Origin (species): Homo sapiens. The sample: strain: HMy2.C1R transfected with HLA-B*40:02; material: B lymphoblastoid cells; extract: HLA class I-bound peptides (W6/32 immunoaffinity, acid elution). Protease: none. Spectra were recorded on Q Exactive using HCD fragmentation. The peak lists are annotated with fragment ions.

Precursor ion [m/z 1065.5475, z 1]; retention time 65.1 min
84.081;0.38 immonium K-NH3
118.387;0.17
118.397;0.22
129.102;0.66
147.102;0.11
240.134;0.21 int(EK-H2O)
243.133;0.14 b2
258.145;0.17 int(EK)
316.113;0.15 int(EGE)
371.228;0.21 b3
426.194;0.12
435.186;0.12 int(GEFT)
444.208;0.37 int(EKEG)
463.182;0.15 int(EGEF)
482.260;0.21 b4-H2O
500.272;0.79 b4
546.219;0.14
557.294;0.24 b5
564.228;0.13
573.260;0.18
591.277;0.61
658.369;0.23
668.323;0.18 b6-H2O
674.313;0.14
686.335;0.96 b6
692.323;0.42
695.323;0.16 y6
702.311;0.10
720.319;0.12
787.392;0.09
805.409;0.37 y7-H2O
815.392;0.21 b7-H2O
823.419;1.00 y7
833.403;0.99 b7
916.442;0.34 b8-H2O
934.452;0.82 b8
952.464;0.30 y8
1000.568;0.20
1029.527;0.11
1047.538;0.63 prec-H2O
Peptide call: IEKEGEFTL, confident, 99%
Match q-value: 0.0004
Organism: Homo sapiens
Measured neutral mass: 1064.540 Da
Residues the ladder does not order: none